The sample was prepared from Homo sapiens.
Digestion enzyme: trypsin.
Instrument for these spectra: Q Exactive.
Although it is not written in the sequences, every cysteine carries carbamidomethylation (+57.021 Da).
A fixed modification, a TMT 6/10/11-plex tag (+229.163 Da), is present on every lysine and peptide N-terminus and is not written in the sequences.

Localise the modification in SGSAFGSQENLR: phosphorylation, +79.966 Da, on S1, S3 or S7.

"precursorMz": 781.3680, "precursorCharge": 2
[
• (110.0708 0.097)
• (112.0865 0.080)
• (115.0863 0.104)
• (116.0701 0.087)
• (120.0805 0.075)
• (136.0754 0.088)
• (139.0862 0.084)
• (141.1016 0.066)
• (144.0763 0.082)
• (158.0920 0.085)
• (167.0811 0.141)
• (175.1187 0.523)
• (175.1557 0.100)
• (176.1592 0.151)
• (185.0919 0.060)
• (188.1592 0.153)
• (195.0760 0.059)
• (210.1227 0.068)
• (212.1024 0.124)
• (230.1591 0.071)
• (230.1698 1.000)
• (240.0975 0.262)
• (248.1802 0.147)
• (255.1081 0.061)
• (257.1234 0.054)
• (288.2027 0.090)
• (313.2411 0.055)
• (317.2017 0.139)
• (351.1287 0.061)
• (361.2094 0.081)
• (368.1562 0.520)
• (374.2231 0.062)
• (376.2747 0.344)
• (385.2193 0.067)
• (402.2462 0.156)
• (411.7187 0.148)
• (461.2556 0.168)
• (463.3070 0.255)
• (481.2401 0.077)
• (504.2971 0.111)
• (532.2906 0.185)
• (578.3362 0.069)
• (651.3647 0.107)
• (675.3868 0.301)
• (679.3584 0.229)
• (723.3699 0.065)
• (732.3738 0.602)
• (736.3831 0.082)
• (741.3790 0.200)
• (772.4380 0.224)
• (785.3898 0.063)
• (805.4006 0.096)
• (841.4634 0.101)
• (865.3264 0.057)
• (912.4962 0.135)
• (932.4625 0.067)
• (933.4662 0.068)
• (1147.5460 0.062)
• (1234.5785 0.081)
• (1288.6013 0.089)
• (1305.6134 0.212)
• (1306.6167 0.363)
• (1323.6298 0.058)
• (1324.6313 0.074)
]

Fits S7, not S3: b3 at 461.2556, b4 at 532.2906 and b5 at 679.3584. For b3 at 461.2556, b4 at 532.2906 and b5 at 679.3584, S7 gives a match and placement on S1 gives none. Modified at S7: SGSAFGS[Phospho]QENLR.

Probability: 99%
Fragment matches:
230.1698	tag ion
732.3738	precursor-H3PO4++
175.1187	y1
679.3584	b5
532.2906	b4
461.2556	b3
402.2462	y3
317.2017	b1
504.2971	a4
651.3647	a5
805.4006	b7-H3PO4
288.2027	y2
158.0920	y1-NH3
736.3831	b6
112.0865	Imm-R-NH3
120.0805	Imm-F
933.4662	b8-H3PO4
932.4625	y8-H3PO4
385.2193	y3-NH3
785.3898	y7-H3PO4
374.2231	b2
1147.5460	y11-H3PO4